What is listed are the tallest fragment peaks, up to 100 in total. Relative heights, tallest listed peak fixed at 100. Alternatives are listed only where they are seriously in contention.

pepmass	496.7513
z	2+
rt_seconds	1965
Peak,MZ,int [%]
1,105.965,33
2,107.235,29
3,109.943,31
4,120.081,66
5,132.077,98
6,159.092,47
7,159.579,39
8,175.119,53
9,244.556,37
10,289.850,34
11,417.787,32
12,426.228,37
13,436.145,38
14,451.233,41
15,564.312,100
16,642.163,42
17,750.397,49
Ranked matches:
* NQWIFER (95%)
Elemental formula: C46H65N13O12; Monoisotopic mass: 991.4876 Da; Stretches of unproven order: N1-Q2, F5-E6
Marked peaks: 120.081 (imm F); 159.092 (imm W); 175.119 (y1); 451.233 (y3); 564.312 (y4); 750.397 (y5)

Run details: Sample details: organism: Homo sapiens; strain: HEK293T; material: cells; genotype: overexpression of Flag-tagged p27 (CDKN1B); treatment: IgG control immunoprecipitation; extract: immunoprecipitate. Cleaved with trypsin. Spectra from Q Exactive HF, fragmentation method HCD.